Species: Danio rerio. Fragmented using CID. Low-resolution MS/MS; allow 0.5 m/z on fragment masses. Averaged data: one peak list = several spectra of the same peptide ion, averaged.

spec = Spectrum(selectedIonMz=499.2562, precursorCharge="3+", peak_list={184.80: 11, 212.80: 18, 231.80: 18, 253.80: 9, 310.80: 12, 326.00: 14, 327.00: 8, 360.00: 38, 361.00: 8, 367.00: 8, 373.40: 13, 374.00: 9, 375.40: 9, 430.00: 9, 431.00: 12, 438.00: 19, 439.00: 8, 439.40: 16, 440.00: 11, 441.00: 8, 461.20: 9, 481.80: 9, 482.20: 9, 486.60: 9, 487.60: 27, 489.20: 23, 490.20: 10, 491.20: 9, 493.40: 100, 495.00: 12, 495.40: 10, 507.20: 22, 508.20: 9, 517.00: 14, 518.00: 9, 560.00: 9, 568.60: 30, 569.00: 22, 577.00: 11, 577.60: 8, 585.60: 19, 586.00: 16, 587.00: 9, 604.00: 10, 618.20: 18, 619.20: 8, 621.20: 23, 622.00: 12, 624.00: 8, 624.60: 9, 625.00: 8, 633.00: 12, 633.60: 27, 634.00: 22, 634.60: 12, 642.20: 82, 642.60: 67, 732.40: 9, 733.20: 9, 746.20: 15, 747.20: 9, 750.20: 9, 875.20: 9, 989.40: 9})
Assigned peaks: {"y2": 231.80, "y3": 360.00, "y4": 507.20, "y5": 621.20, "y6": 750.20, "y9++": 585.60, "y10++": 642.20, "b3": 326.00, "b4": 489.20, "b5": 618.20, "b6": 746.20, "b7": 875.20, "b7++": 438.00, "b8": 989.40, "b9++": 568.60, "b8++ or y8-H2O++": 495.00, "precursor-H2O+++": 493.40, "y3 isotope": 361.00, "b4 isotope": 490.20, "y4 isotope": 508.20, "b5 isotope": 619.20, "b6 isotope": 747.20}
Putative peptide: LVIYEQENFQGR
Match probability: 99%
Modified residues: none
Elemental formula: C67H102N18O21
Bonds covered: 9 of 11
Stretches of unproven order: L1-V2, G11-R12